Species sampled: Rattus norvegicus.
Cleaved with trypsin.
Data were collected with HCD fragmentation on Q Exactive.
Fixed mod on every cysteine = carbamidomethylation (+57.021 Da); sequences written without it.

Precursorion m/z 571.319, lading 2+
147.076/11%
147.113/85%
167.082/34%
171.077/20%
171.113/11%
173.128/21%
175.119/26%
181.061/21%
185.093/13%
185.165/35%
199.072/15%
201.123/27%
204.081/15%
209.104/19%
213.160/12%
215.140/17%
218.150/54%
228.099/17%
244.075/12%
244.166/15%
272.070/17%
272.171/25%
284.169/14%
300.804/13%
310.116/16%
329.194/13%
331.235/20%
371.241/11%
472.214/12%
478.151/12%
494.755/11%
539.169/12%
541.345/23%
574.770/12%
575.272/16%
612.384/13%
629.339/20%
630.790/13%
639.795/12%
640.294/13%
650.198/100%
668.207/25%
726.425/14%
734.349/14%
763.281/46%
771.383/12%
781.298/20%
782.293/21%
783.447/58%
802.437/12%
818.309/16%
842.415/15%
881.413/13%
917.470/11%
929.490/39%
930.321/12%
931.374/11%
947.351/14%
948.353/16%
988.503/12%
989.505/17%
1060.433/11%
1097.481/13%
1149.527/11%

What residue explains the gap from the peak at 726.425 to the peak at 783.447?
A difference of 57.022 is observed; it matches glycine (G), residue mass 57.021.

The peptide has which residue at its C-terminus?
R, arginine.

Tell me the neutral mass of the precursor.
In daltons, 1140.623, from (m/z − 1.00728) × 2.

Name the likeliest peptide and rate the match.
ASSLGNAGLVPR 99%

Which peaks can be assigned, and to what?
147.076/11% ?
147.113/85% ?
167.082/34% ?
171.077/20% ?
171.113/11% ?
173.128/21% ?
175.119/26% y1+
181.061/21% ?
185.093/13% ?
185.165/35% ?
199.072/15% ?
201.123/27% ?
204.081/15% ?
209.104/19% ?
213.160/12% ?
215.140/17% ?
218.150/54% ?
228.099/17% b3-H2O+
244.075/12% ?
244.166/15% ?
272.070/17% ?
272.171/25% y2+
284.169/14% ?
300.804/13% ?
310.116/16% ?
329.194/13% ?
331.235/20% ?
371.241/11% y3+
472.214/12% ?
478.151/12% ?
494.755/11% ?
539.169/12% ?
541.345/23% y5+
574.770/12% ?
575.272/16% ?
612.384/13% y6+
629.339/20% ?
630.790/13% ?
639.795/12% ?
640.294/13% ?
650.198/100% ?
668.207/25% ?
726.425/14% y7+
734.349/14% ?
763.281/46% ?
771.383/12% ?
781.298/20% ?
782.293/21% ?
783.447/58% y8+
802.437/12% ?
818.309/16% ?
842.415/15% ?
881.413/13% ?
917.470/11% ?
929.490/39% ?
930.321/12% ?
931.374/11% ?
947.351/14% ?
948.353/16% ?
988.503/12% ?
989.505/17% ?
1060.433/11% ?
1097.481/13% ?
1149.527/11% ?